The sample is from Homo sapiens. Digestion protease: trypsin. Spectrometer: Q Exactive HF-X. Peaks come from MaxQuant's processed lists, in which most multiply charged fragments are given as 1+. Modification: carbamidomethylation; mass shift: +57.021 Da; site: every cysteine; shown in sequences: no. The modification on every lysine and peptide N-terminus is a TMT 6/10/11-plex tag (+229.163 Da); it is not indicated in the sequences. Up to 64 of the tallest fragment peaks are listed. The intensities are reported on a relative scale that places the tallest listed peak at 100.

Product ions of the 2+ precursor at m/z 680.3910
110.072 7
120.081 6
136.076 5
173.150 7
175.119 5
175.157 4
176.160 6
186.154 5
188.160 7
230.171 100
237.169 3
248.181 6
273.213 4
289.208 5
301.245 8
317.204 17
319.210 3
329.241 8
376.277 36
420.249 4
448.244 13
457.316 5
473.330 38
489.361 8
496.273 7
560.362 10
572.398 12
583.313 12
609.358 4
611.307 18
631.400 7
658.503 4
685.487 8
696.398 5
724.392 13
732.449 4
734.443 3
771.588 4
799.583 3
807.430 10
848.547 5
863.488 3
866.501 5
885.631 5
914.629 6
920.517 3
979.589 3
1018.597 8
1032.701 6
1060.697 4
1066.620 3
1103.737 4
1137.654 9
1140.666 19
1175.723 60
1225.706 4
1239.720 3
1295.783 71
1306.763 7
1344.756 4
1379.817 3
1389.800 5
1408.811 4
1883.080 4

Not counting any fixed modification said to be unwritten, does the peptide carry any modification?
Modified: yes (oxidation on M5).

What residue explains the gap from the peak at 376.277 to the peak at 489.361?
Observed 113.084, residue mass 113.084, matched to leucine or isoleucine (L/I).

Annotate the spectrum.
376.28 y1 +K | 489.36 y2 +I | 317.20 b1 +S | 448.24 b2 +M | 611.31 b3 +Y | 724.39 b4 +L | 572.40 y3-64 | 685.49 y4-64 | 732.45 y4-17 | 848.55 y5-64 | 979.59 y6-64 | 807.43 b5-64 | 920.52 b6-64 | 289.21 a1 | 420.25 a2 | 583.31 a3 | 696.40 a4 | 136.08 Imm-Y | 230.17 whole tag

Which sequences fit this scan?
SMYLM(+15.99)IK
Probability correct: 99%
Alternatives: none

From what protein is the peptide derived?
Dehydrogenase/reductase SDR family member 6 (BDH2, Q9BUT1), residues 108 to 114.